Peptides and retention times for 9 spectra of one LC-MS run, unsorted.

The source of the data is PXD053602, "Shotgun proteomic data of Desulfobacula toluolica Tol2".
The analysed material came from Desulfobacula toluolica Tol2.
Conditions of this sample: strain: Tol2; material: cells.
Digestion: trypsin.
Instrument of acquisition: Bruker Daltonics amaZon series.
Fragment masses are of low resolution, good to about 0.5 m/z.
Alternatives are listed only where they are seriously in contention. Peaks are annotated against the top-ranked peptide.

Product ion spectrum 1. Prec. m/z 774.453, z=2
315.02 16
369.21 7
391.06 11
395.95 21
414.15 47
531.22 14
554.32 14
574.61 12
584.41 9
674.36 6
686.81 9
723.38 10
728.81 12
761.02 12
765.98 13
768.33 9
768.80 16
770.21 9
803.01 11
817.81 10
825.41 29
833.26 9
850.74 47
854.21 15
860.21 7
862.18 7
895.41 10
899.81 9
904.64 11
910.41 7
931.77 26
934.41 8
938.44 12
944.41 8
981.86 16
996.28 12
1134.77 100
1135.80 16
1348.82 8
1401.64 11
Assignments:
391.06	y3
554.32	y4
825.41	y7
938.44	y8
1134.77	y10
674.36	y12(2+)
315.02	b3
414.15	b4
723.38	b7
895.41	b9
1401.64	b13
395.95	b4-H2O
1135.80	y10 13C
Best hit: SLNVPVIATVYMLK - 99%
Eluted at 153.1 min

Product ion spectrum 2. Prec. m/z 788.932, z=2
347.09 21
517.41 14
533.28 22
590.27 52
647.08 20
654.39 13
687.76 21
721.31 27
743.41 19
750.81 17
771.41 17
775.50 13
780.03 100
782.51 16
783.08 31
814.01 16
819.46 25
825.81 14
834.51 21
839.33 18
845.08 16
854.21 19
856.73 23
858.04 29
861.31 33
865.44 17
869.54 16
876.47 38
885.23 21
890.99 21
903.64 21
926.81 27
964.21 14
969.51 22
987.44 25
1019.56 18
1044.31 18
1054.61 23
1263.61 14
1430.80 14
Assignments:
347.09	y3
533.28	y5
590.27	y6
721.31	y7
834.51	y8
1019.56	y10
1263.61	y12
743.41	b7
856.73	b8
987.44	b9
1044.31	b10
1430.80	b14
654.39	b6-H2O
839.33	b8-NH3
969.51	b9-H2O
780.03	prec-H2O(2+)
Best hit: SILMLNALMGSVEAK - 99%
Eluted at 155.3 min

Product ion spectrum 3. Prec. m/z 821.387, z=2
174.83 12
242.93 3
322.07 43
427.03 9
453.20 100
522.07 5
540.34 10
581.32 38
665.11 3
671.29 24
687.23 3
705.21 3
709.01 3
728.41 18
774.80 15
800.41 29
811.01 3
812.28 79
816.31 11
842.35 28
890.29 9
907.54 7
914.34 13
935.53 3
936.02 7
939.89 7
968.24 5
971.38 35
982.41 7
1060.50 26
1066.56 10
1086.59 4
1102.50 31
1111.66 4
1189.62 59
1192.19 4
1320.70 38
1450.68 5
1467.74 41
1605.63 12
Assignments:
174.83	y1
322.07	y2
453.20	y3
581.32	y4
728.41	y5
842.35	y6
971.38	y7
1102.50	y8
665.11	y10(2+)
427.03	b4
540.34	b5
671.29	b6
800.41	b7
914.34	b8
1189.62	b10
1320.70	b11
1467.74	b12
522.07	b5-H2O
1450.68	b12-NH3
812.28	prec-H2O(2+)
Best hit: ALEILMENFQMFR - 99%
Eluted at 168.2 min

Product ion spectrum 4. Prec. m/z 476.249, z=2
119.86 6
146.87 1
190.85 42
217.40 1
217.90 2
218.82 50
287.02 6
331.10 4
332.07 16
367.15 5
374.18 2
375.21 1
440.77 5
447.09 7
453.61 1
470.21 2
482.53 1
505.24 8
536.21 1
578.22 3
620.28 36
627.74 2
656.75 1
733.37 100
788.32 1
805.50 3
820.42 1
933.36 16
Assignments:
374.18	y3
505.24	y4
620.28	y5
733.37	y6
367.15	y6(2+)
440.77	y7(2+)
218.82	b2
332.07	b3
447.09	b4
578.22	b5
805.50	b7
190.85	a2
119.86	Imm-F
Best hit: AFLDMNLK - 99%
Eluted at 94.0 min

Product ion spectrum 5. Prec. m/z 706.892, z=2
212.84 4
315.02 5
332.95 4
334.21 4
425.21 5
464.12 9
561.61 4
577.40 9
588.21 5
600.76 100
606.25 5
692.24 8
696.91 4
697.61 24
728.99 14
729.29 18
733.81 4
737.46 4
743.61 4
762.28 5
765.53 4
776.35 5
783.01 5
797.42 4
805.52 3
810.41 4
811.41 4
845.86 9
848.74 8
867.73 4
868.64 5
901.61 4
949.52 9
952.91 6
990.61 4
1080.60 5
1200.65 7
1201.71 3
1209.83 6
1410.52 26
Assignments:
332.95	y3
464.12	y4
577.40	y5
776.35	y7
990.61	y9
1200.65	y11
600.76	y11(2+)
765.53	b7
949.52	b9
1080.60	b10
1209.83	b11
315.02	y3-H2O
737.46	a7
697.61	prec-H2O(2+)
1201.71	y11 13C
Best hit: IVPILTQAIMEGK - 99%
Eluted at 127.5 min

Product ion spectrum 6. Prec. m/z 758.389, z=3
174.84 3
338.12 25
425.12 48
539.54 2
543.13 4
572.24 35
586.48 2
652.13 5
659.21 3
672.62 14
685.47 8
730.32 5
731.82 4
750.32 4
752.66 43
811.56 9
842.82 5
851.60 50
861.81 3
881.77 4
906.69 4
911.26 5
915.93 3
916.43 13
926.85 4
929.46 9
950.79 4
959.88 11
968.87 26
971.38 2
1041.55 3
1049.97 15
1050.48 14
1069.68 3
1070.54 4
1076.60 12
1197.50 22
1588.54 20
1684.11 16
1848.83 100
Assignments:
174.84	y1
338.12	y2
425.12	y3
572.24	y4
685.47	y5
1076.60	y8
652.13	y10(2+)
971.38	b9
543.13	b10(2+)
1197.50	b11
672.62	b12(2+)
730.32	b13(2+)
1588.54	b14
851.60	b15(2+)
1848.83	b16
968.87	b17(2+)
1049.97	b18(2+)
911.26	y7-H2O
586.48	y9-H2O(2+)
915.93	b16-H2O(2+)
929.46	y7 or y15(2+)
959.88	b17-H2O(2+) or b17-NH3(2+)
752.66	prec-H2O(3+)
Best hit: KVTSDNNVLLIFDEIFSYR - 99%
Eluted at 196.9 min

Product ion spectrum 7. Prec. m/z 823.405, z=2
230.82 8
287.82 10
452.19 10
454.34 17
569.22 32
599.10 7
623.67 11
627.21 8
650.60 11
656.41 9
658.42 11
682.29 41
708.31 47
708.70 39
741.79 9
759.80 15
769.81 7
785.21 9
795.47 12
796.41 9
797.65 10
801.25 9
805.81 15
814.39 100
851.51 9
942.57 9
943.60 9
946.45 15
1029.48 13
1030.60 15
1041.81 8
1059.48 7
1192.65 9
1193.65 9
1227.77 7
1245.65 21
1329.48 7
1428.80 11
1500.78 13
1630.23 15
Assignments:
454.34	y4
569.22	y5
682.29	y6
795.47	y7
942.57	y8
1029.48	y9
1245.65	y11
623.67	y11(2+)
708.31	y13(2+)
230.82	b2
287.82	b3
851.51	b8
1192.65	b11
1329.48	b12
1428.80	b13
1227.77	y11-H2O
599.10	b6-H2O
946.45	b9-H2O
1059.48	b10-H2O
814.39	prec-H2O(2+)
Best hit: TEGLSESFILDHVAK - 99%
Eluted at 104.1 min

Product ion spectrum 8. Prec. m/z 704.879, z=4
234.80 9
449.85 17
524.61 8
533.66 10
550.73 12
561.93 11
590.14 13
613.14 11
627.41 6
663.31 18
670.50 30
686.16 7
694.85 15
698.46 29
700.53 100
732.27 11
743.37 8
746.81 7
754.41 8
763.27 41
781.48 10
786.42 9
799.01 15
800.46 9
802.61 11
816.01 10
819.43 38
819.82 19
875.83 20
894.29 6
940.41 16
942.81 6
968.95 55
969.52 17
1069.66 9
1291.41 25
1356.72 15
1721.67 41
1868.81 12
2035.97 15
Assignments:
449.85	y7(2+)
698.46	y12(2+)
763.27	y13(2+)
819.43	y14(2+)
940.41	y16(2+)
627.41	y16(3+)
968.95	y17(2+)
2035.97	y18
1291.41	y23(2+)
781.48	b7
533.66	b10(2+)
590.14	b11(2+)
746.81	b14(2+)
663.31	b6-NH3 or y11(2+)
754.41	y13-NH3(2+) or y13-H2O(2+)
875.83	y15(2+) or b24-H2O(3+)
700.53	prec-H2O(4+)
Best hit: HPSQMVTVGEIIEAVVLDLKPDNRR - 99%
Eluted at 214.9 min

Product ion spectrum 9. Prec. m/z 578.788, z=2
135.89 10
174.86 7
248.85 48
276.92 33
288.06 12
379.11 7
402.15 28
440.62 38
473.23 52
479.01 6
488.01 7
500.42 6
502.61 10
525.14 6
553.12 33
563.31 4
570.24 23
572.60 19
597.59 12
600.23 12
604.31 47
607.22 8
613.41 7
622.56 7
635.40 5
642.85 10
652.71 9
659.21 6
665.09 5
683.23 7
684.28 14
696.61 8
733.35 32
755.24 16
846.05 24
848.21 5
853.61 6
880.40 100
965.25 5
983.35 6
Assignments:
174.86	y1
288.06	y2
402.15	y3
473.23	y4
604.31	y5
733.35	y6
880.40	y7
440.62	y7(2+)
276.92	b2
553.12	b4
684.28	b5
755.24	b6
965.25	b8-NH3
248.85	a2
525.14	a4
Best hit: YLFEMANIR - 99%
Eluted at 107.9 min